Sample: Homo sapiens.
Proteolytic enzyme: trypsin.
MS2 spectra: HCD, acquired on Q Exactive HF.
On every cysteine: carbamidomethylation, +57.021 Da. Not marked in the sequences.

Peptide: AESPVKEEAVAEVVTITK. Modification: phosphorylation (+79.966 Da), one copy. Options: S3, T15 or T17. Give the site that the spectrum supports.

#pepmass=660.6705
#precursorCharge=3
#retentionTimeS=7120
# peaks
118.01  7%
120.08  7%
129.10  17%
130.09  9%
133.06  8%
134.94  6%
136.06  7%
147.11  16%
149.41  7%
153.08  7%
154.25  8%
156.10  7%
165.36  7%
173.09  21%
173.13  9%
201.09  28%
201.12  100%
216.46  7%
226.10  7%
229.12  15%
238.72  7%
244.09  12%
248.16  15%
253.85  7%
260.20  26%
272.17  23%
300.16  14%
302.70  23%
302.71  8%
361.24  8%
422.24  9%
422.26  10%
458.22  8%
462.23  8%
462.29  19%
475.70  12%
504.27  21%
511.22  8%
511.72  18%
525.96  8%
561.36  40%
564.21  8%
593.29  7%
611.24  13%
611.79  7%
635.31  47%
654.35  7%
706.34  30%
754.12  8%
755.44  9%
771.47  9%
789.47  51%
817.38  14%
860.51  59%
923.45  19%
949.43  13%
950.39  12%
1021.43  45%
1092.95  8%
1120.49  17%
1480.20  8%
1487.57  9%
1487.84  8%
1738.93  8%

The fragment evidence, y7 at 789.47, y8 at 860.51 and b9 at 1021.43, agrees with S3 but not with T15. The ion evidence from y7 at 789.47, y8 at 860.51 and b9 at 1021.43 matches a modified S3 and not a modification on T17. Position of the modification: S3. Written out: AES(ph)PVKEEAVAEVVTITK.

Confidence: 0.99
Explained peaks:
- y1-H2O, 129.10
- y1-NH3, 130.09
- y1, 147.11
- a2, 173.09
- int(VT-CO), 173.13
- b2, 201.09
- int(VT), 201.12
- int(EV), 229.12
- y2, 248.16
- int(EAV), 300.16
- y3, 361.24
- y8-NH3^2, 422.24
- int(KEEA), 458.22
- b9-H3PO4^2, 462.23
- y4, 462.29
- b8^2, 475.70
- b9^2, 511.22
- y5, 561.36
- b5, 564.21
- int(PVKEEA), 654.35
- y7-H2O, 771.47
- y7, 789.47
- y8, 860.51
- b9-H3PO4, 923.45
- b8, 950.39
- b9, 1021.43
- b10, 1120.49